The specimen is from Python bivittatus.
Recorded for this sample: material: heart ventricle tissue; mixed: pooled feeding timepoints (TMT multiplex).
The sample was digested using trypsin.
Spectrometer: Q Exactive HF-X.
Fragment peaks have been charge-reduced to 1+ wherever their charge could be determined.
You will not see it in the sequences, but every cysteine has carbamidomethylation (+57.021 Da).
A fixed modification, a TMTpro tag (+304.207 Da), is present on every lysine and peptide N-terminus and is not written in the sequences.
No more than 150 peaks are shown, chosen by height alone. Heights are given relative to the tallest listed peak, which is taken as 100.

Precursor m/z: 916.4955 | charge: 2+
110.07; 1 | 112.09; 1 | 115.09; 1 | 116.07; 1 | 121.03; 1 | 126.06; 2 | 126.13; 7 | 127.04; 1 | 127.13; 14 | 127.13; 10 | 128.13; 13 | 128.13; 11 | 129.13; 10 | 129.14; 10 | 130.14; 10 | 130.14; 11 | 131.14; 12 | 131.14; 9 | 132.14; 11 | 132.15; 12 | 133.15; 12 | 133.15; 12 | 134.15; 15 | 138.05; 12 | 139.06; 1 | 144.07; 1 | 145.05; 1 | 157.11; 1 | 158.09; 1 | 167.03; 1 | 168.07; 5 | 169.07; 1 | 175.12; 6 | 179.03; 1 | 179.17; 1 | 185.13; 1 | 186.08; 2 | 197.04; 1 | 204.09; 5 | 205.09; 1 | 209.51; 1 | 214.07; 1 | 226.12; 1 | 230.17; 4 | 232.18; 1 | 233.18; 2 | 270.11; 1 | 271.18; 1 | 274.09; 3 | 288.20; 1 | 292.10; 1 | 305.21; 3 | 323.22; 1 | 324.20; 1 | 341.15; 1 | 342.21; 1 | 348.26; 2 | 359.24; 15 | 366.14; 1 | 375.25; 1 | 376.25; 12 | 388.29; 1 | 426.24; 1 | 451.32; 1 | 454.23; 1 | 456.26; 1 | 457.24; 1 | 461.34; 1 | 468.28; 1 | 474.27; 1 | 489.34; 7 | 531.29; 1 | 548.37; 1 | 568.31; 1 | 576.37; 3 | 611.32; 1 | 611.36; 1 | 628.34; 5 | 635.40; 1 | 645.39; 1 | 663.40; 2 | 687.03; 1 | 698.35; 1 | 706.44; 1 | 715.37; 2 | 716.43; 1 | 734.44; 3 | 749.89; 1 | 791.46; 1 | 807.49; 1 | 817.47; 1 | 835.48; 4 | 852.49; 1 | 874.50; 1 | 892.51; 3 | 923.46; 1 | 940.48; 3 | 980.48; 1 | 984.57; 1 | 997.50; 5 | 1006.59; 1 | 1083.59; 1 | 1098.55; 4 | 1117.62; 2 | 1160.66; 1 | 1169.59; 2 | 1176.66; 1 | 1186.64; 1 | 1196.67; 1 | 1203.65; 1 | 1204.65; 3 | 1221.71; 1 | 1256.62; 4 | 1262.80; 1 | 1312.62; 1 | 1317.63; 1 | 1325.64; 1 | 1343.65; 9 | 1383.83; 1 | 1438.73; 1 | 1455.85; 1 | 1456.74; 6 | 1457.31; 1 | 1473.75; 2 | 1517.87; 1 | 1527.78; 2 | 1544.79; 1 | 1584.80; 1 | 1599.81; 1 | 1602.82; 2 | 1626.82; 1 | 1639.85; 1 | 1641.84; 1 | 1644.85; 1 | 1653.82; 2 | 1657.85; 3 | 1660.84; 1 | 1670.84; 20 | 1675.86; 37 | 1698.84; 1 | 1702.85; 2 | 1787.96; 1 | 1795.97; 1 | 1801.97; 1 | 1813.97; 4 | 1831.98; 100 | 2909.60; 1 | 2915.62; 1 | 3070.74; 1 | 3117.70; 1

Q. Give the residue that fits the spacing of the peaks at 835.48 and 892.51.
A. Spacing 57.03 -> glycine (G), residue mass 57.02.

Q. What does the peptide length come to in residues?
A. 16 amino acid residues.

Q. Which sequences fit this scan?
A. AISSATGPQSPGDALR
Confidence in the match: 0.99

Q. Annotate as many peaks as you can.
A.
175.12	y1+
288.20	y2+
359.24	y3+
474.27	y4+
531.29	y5+
628.34	y6+
715.37	y7+
940.48	y9+
997.50	y10+
1098.55	y11+
1169.59	y12+
1256.62	y13+
1343.65	y14+
1456.74	y15+
376.25	b1+
489.34	b2+
576.37	b3+
663.40	b4+
734.44	b5+
835.48	b6+
892.51	b7+
1117.62	b9+
1204.65	b10+
1473.75	b13+
1544.79	b14+
157.11	y1-H2O+
158.09	y1-NH3+
271.18	y2-NH3+
342.21	y3-NH3+
456.26	y4-H2O+
457.24	y4-NH3+
611.32	y6-NH3+
698.35	y7-NH3+
923.46	y9-NH3+
980.48	y10-NH3+
1325.64	y14-H2O+
1438.73	y15-H2O+
645.39	b4-H2O+
716.43	b5-H2O+
817.47	b6-H2O+
874.50	b7-H2O+
1186.64	b10-H2O+
348.26	a1+
461.34	a2+
548.37	a3+
635.40	a4+
706.44	a5+
807.49	a6+
1176.66	a10+
1831.98	p+
270.11	internal PGD
341.15	internal PGDA
454.23	internal PGDAL
112.09	imm(R-NH3)
305.21	intact tag
126.13	reporter ion
127.13	reporter ion
127.13	reporter ion
128.13	reporter ion
128.13	reporter ion
129.13	reporter ion
129.14	reporter ion
130.14	reporter ion
130.14	reporter ion
131.14	reporter ion
131.14	reporter ion
132.14	reporter ion
132.15	reporter ion
133.15	reporter ion
133.15	reporter ion
134.15	reporter ion